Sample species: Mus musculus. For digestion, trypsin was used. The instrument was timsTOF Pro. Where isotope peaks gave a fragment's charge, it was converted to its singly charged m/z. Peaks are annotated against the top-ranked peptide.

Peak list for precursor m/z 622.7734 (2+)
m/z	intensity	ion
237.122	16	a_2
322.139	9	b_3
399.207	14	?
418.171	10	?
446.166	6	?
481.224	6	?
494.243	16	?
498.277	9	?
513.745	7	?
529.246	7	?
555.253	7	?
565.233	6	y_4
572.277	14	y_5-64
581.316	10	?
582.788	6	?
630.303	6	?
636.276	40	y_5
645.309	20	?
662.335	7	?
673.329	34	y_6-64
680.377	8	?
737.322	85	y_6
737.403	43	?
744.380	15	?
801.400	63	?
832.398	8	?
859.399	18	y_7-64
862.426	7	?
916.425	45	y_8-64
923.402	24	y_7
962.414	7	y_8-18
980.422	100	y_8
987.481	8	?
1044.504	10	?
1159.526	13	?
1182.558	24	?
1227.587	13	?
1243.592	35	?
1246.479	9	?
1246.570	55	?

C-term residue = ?
R, arginine.

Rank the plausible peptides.
- TYGWTANM[Oxidation]ER 0.99

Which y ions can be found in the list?
y4, y5, y6, y7 and y8.

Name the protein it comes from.
Heat shock protein HSP 90-alpha (Hsp90aa1, P07901), residues 604 to 613 (other genes whose proteins hold it: 1).

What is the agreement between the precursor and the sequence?
m/z (calc) = 622.7719; error = +2.5 ppm.